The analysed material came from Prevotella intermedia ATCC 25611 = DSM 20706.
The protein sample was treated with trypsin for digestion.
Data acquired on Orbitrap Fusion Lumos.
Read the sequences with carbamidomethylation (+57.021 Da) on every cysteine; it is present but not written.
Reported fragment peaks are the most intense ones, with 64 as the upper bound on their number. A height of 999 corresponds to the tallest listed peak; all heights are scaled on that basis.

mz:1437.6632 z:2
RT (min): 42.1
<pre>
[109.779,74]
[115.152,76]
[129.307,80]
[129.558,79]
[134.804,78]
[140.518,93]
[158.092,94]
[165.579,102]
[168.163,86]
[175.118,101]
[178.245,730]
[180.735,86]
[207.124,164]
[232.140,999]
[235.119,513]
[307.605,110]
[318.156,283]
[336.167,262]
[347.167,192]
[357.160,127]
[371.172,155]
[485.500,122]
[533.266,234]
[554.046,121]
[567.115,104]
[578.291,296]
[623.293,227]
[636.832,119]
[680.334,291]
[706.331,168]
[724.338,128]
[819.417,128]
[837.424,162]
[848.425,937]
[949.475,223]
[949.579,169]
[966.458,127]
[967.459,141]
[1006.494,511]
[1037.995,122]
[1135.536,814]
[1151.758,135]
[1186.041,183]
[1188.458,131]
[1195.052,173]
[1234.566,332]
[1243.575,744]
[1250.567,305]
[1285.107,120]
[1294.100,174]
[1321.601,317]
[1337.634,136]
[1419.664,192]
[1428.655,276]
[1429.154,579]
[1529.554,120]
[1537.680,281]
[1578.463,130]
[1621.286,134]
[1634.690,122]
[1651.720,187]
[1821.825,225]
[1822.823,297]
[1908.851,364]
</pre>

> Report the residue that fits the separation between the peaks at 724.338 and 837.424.
Delta = 113.086; match: leucine or isoleucine (L/I) (residue mass 113.084).

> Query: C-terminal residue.
Arginine, symbol R.

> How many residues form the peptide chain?
27 residues in total.

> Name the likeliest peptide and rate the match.
WTTPHTIESGLNSEADEGTPAFSVDGR (confidence 99%)

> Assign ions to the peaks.
158.09 y1-17, 175.12 y1, 207.12 internal-PH-28, 232.14 y2, 235.12 internal-PH, 318.16 internal-TPH-18, 336.17 internal-TPH, 347.17 y3, 371.17 b3-18, 533.27 y5, 578.29 internal-PHTIE, 623.29 b5, 680.33 y6, 706.33 b6-18, 724.34 b6, 819.42 b7-18, 837.42 b7, 848.43 y8, 949.48 y9, 966.46 b8, 967.46 b8 isotope, 1006.49 y10, 1135.54 y11, 1186.04 y23-18(2+), 1195.05 y23(2+), 1234.57 y24-18(2+), 1243.58 y24(2+), 1250.57 y12, 1285.11 y25-18(2+), 1294.10 y25(2+), 1321.60 y13, 1337.63 b12, 1428.66 parent-18(2+), 1429.15 parent-17(2+), 1537.68 y15, 1634.69 y16-17, 1651.72 y16, 1821.83 y18, 1822.82 y18 isotope, 1908.85 y19

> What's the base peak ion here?
mz=232.140; ion=y2; description=the last 2 residues (GR), charge 1+

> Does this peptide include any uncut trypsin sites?
No missed cleavages.

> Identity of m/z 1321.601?
You are looking at y13 at m/z 1321.601, which corresponds to the last 13 residues (ADEGTPAFSVDGR), charge 1+.